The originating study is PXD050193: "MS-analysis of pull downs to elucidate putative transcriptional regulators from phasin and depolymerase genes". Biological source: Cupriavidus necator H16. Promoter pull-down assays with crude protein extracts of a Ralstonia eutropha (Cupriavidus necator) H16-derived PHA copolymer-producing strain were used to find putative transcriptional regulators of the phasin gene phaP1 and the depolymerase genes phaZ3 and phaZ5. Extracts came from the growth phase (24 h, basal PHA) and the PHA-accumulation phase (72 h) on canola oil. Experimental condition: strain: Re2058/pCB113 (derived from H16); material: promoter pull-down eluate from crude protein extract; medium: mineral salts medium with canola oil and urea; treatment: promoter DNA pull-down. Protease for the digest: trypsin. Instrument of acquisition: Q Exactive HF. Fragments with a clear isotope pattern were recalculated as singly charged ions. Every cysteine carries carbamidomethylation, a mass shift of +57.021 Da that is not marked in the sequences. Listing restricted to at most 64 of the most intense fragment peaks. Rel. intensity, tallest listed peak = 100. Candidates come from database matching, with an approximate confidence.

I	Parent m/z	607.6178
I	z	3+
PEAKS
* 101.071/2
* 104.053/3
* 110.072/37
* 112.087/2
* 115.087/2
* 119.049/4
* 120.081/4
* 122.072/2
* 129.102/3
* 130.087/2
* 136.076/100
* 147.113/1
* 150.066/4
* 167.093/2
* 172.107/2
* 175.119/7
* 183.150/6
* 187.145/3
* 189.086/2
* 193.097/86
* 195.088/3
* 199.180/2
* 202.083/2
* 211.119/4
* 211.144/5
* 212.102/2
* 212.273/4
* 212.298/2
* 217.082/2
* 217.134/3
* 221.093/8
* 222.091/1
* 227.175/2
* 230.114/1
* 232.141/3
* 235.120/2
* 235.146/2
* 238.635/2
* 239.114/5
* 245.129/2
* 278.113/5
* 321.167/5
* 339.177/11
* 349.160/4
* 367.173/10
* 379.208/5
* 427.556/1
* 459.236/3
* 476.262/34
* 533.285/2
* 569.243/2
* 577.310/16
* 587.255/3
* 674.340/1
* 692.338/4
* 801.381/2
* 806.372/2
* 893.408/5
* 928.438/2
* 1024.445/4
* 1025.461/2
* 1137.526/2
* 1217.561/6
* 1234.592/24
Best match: GYGATHPLMSNDTPFGR (prob. 99%)
PTMs: none; Theoretical neutral mass: 1819.8312 Da; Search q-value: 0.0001; Stretches of unproven order: G1-Y2, A4-H6
Ion assignments: 104.05 (immonium M), 110.07 (immonium H), 112.09 (immonium R-NH3), 120.08 (immonium F), 136.08 (immonium Y), 175.12 (y1), 183.15 (internal PL-CO), 189.09 (internal DT-CO), 193.10 (a2), 202.08 (internal SN), 211.12 (internal TH-CO), 211.14 (internal PL), 212.10 (internal GAT-H2O), 217.08 (internal DT), 217.13 (internal PF-CO), 221.09 (b2), 230.11 (internal GAT), 232.14 (y2), 235.12 (internal HP), 238.64 (y4++), 239.11 (internal TH), 245.13 (internal PF), 278.11 (b3), 367.17 (internal GATH), 379.21 (y3), 459.24 (y4-NH3), 476.26 (y4), 569.24 (b6-H2O), 577.31 (y5), 587.26 (b6), 692.34 (y6), 806.37 (y7), 893.41 (y8), 928.44 (b9), 1024.45 (y9), 1137.53 (y10), 1217.56 (y11-NH3), 1234.59 (y11)